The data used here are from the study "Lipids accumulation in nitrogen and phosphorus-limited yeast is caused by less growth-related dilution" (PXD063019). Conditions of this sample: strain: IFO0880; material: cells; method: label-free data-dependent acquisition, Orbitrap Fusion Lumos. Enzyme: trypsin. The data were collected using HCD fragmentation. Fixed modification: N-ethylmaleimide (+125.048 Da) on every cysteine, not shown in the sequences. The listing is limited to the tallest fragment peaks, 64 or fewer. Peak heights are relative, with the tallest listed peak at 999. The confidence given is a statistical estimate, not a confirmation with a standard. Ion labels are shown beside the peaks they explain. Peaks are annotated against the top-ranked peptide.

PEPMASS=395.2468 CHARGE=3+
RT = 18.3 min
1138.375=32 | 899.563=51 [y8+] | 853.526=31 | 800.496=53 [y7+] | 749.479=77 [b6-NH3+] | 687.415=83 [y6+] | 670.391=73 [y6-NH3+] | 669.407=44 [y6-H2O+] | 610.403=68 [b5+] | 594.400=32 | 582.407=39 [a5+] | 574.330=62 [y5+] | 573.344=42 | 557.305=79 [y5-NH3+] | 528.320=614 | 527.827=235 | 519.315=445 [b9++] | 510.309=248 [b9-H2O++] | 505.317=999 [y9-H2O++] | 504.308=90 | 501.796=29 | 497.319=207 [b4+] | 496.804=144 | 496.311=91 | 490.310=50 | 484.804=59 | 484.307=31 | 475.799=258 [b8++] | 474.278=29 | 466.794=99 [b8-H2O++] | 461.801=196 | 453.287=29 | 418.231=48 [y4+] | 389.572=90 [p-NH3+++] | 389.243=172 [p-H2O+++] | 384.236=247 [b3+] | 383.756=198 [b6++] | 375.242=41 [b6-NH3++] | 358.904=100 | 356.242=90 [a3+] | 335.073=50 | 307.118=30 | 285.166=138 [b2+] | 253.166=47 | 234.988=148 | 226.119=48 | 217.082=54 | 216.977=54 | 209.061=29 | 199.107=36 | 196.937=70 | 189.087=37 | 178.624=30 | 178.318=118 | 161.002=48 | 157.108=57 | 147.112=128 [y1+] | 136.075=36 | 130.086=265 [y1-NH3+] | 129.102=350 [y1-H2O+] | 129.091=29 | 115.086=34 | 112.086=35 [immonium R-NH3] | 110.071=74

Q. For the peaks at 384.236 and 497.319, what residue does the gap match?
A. Gap of 113.083 observed, consistent with residue mass 113.084 for leucine or isoleucine (L/I).

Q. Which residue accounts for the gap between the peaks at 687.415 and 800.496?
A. The gap is 113.081, which matches leucine or isoleucine (L/I), residue mass 113.084.

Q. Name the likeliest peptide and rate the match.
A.
1. RQVLIRPSSK	confident

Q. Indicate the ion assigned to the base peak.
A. At m/z 505.317 the ion is y9-H2O++, which denotes the last 9 residues (QVLIRPSSK), charge 2+ after loss of water.

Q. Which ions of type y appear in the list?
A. y1, y4, y5, y6, y7 and y8.

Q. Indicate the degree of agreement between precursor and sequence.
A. m/z (calc) = 395.2472; error = -0.9 ppm.